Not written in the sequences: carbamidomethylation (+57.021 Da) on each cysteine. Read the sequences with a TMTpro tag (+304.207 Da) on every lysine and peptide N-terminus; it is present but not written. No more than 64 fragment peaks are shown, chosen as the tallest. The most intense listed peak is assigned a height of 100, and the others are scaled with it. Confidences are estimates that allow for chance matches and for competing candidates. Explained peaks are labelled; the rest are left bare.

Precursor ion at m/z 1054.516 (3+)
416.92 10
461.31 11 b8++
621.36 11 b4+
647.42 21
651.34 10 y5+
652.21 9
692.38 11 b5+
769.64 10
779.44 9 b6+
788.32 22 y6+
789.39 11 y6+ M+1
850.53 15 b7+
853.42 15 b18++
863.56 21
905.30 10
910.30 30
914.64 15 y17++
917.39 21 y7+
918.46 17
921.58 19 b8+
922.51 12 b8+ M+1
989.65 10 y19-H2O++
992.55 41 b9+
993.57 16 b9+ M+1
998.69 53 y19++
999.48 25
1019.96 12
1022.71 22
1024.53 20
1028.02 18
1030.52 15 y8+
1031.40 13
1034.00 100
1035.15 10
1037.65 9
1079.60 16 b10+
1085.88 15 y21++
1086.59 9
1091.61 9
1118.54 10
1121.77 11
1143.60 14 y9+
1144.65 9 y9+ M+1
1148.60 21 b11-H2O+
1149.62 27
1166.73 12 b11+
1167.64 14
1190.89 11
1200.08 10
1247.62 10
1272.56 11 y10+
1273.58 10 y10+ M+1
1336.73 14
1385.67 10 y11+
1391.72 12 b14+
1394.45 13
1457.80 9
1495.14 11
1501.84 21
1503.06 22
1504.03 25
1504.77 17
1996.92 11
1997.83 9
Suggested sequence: ASASASAAASSPAGGGAEALELLEHCGVCR
Reliability: 0.99
Could also be: nothing close
Chemical formula: C123[13C]7H214N38[15N]2O47S2
Theoretical neutral mass: 3160.5202 Da
Intensity explained: 42%
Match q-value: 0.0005
Source protein: Transcription intermediary factor 1-beta (TRIM28, Q13263)
Neutral mass: 3160.526 Da

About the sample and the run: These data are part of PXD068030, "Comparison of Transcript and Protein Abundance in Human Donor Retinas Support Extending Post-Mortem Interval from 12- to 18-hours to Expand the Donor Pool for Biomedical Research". Organism(s): Homo sapiens. Sample details: material: retina (macular punch inferior to fovea); mixed in multiplex: post-mortem interval 12 h and 18 h, 7 donors; fraction: high pH fraction 21% acetonitrile. Digestion of the proteins employed trypsin. The spectra come from Orbitrap Eclipse, and fragmentation was by CID. The fragment scans are low resolution (about ±0.5 m/z).